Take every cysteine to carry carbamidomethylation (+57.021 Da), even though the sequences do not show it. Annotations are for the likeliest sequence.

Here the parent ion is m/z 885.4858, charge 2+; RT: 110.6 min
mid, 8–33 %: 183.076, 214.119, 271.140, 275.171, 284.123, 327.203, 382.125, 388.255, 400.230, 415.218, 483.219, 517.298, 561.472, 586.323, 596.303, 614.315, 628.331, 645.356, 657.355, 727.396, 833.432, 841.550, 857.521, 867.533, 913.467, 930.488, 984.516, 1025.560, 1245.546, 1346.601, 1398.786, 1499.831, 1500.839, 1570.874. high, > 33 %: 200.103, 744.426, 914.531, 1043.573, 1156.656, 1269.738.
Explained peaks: 914.531 is y8; 1043.573 is y9; 1156.656 is y10; 200.103 is b2; 1269.738 is y11; 744.426 is y6; 645.356 is y5; 1398.786 is y12; 1570.874 is y14; 271.140 is b3; 517.298 is y4; 1025.560 is y9-H2O; 614.315 is b6; 388.255 is y3; 1500.839 is y13+i; 483.219 is b5-H2O; 183.076 is b2-NH3; 1499.831 is y13; 913.467 is b9; 628.331 is y5-NH3; 275.171 is y2; 586.323 is a6; 596.303 is b6-H2O; 415.218 is int(ATQ[Deamidated]L); 727.396 is b7
Top hit: AQATQ[Deamidated]LLEGLVQELQK, near certain
Chemical formula: C77H132N20O27 | Calculated monoisotopic mass: 1768.9571 Da | Error: -0.0 ppm | Share of listed intensity explained: 74% | Bond coverage: 13 of 15 | Protein: Signal transducer and activator of transcription 5A (STAT5A, P42229) | Location: 55-70 | Species: Homo sapiens

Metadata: In terms of species, the sample is from Homo sapiens. Cleavage enzyme: trypsin. Fragment ions were generated by HCD.